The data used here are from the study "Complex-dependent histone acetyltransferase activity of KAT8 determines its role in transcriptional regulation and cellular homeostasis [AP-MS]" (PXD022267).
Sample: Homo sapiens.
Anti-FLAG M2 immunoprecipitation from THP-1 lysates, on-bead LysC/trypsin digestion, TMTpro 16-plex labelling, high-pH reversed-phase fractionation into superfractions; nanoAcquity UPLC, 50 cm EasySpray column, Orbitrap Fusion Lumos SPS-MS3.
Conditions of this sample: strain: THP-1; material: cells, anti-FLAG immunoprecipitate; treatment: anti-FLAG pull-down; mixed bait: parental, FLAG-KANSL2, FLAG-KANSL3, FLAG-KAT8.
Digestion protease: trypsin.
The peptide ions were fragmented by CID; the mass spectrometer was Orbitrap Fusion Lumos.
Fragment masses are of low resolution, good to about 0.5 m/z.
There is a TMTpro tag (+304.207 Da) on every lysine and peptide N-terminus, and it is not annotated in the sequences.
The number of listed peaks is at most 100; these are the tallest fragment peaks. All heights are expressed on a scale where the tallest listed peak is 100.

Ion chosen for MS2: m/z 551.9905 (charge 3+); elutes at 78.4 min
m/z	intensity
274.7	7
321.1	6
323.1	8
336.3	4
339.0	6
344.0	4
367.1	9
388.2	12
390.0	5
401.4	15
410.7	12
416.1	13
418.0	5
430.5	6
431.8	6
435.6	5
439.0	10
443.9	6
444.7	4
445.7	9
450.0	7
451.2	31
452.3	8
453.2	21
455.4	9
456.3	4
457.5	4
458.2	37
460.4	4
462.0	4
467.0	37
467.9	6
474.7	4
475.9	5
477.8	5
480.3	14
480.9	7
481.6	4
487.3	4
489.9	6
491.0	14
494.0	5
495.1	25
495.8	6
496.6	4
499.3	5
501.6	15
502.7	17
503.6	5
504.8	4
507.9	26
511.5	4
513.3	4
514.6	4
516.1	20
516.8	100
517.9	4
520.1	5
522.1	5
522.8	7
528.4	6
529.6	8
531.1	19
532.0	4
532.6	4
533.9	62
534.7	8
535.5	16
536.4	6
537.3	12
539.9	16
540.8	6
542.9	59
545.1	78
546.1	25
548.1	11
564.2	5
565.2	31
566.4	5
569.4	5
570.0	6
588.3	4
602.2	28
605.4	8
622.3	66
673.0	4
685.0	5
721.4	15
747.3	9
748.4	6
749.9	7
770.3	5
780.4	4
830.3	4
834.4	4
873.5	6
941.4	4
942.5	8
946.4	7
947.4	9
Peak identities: {"y1": 451.2, "y2": 565.2, "y3": 622.3, "y4": 721.4, "y5": 834.4, "b2": 499.3, "b4 2+": 367.1, "b5 2+": 410.7, "b6 2+": 467.0, "b7 2+": 516.8, "b8 2+": 545.1, "b9 2+": 602.2, "b6-H2O 2+": 458.2, "b7-H2O 2+": 507.9, "y1 iso1": 452.3}
Best hit: GHSFSLVGNK
Reliability: 0.99
Modified residues: only the fixed ones
Theoretical neutral mass: 1652.9495 Da
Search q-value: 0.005
Source protein: Host cell factor 1 (HCFC1, P51610)
Protein's organism: Homo sapiens
Neutral mass: 1652.950 Da
Order not fixed by the main ion series: G1-H2, S3-F4